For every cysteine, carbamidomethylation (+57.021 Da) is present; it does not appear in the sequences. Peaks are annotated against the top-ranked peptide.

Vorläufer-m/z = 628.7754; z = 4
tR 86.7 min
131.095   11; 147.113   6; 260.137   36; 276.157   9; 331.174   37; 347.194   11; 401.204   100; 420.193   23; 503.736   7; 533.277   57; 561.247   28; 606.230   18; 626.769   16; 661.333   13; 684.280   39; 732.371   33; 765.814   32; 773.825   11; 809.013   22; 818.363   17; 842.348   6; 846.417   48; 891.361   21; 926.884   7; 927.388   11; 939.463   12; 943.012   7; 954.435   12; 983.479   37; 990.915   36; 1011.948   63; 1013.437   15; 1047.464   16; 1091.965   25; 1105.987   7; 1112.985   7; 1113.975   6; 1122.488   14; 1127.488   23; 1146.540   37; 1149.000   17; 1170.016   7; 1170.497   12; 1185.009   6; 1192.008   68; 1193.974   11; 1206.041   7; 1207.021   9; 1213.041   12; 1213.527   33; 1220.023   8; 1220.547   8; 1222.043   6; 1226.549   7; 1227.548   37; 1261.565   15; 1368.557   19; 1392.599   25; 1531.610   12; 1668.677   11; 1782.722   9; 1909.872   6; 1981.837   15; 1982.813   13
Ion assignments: z1 (131.095); y1 (147.113); z2 (260.137); y2 (276.157); z3 (331.174); y3 (347.194); c4 (420.193); z8(2+) (503.736); c5 (533.277); z9(2+) (561.247); z5 (606.230); z10(2+) (626.769); c6 (661.333); z11(2+) (684.280); c7 (732.371); z12(2+) (765.814); z20(3+) (809.013); c8 (846.417); z14(2+) (891.361); z15(2+) (926.884); z15(2+)+i (927.388); c16(2+) (954.435); c9 (983.479); z16(2+) (990.915); c17(2+) (1011.948); z17(2+) (1047.464); c18(2+) (1091.965); z18(2+) (1112.985); z9+1 (1122.488); c19(2+) (1127.488); c10 (1146.540); c20(2+) (1192.008); c11 (1261.565); z11+1 (1368.557); c12 (1392.599); z13+1 (1668.677); z14+1 (1782.722); z16+1 (1981.837)
Candidates, best first:
1. AEAMLQANHYDMDMIRDCAEK	0.99
Modified residues: only the fixed ones
Calculated monoisotopic mass: 2511.0651 Da
Error: +2.9 ppm
Matched intensity: 70%
From protein: Triple functional domain protein (Trio, Q0KL02)
Position in protein: 971-991
Taxon: Mus musculus
Neutral mass: 2511.072 Da

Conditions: The sample derives from Mus musculus. Sample conditions: run type: fraction series; strain: C57BL/6; material: cerebellum; extract: synaptosome fraction; treatment: DSSO cross-linking; fraction: SCX fraction 17. Cleavage enzyme: trypsin. The measurements used LTQ Orbitrap Elite as the mass spectrometer and ETD for fragmentation.